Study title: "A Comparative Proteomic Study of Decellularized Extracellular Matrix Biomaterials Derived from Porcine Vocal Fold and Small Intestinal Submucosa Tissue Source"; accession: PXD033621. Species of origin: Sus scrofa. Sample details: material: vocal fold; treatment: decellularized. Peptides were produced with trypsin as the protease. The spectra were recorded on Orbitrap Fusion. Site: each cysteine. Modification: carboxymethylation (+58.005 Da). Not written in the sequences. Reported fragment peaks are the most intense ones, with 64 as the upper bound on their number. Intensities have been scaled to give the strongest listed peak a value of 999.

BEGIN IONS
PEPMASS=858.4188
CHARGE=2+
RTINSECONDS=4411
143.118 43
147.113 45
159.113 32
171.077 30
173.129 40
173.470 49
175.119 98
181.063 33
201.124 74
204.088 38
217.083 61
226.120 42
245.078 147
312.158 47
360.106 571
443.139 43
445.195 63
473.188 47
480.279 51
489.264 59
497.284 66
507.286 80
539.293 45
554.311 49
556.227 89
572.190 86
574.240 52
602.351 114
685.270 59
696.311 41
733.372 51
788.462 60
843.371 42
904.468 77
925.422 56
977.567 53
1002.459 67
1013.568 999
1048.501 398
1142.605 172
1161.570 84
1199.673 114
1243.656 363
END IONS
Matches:
  DEDITEPQSVLAAAEK - 99%
PTMs: none
Elemental formula: C72H118N18O30
Calculated monoisotopic mass: 1714.8261 Da
Intensity explained: 63%
Labelled peaks: y_1 = 147.113; a_2 = 217.083; int(PQ) = 226.120; b_2 = 245.078; b_3 = 360.106; a_4 = 445.195; b_4 = 473.188; y_5 = 489.264; y_10(2+) = 507.286; b_5-H2O = 556.227; b_5 = 574.240; y_6 = 602.351; b_6-H2O = 685.270; y_8 = 788.462; y_10 = 1013.568; y_11 = 1142.605; y_12 = 1243.656